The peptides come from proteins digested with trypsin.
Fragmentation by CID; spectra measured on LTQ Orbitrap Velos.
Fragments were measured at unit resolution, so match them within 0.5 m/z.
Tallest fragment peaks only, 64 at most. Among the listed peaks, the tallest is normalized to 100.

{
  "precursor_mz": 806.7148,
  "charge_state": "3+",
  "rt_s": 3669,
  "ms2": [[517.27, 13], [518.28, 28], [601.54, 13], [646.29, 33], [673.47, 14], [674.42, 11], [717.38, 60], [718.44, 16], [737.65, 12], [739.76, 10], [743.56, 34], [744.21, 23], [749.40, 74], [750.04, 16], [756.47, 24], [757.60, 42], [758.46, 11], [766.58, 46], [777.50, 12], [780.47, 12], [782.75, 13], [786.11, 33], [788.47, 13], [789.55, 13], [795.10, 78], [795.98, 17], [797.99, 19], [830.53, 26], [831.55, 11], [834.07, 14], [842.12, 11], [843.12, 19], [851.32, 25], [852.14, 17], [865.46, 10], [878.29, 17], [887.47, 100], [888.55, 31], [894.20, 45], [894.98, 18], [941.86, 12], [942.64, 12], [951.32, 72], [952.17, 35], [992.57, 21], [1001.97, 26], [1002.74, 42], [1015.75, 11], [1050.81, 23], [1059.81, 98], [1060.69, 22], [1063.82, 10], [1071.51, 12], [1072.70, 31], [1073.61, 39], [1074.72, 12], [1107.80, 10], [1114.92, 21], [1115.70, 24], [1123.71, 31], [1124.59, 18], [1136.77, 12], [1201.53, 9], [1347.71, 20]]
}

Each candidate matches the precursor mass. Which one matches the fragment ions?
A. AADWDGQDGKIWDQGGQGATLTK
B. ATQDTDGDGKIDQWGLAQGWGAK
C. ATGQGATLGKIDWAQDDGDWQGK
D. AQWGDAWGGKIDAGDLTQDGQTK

The peptide is ATQDTDGDGKIDQWGLAQGWGAK (B). b and y ion matches: 5 for A, 21 for B, 9 for C and 3 for D.

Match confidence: 99%
Explained peaks: 887.47 [y9], 1059.81 [y20^2+], 795.10 [b15^2+], 749.40 [y21^3+], 951.32 [b18^2+ or y18^2+], 717.38 [y7], 766.58 [b14^2+], 894.20 [y17^2+], 1073.61 [y10], 646.29 [y6], 1072.70 [b20^2+], 888.55 [y9 13C], 1123.71 [y21^2+], 518.28 [y5], 830.53 [y8], 1001.97 [y19^2+], 851.32 [b16^2+], 718.44 [y7 13C], 673.47 [b13^2+], 517.27 [b5], 601.54 [y11^2+], 1136.77 [b22^2+], 1074.72 [y10 13C], 831.55 [y8 13C], 865.46 [y16^2+], 1201.53 [y11]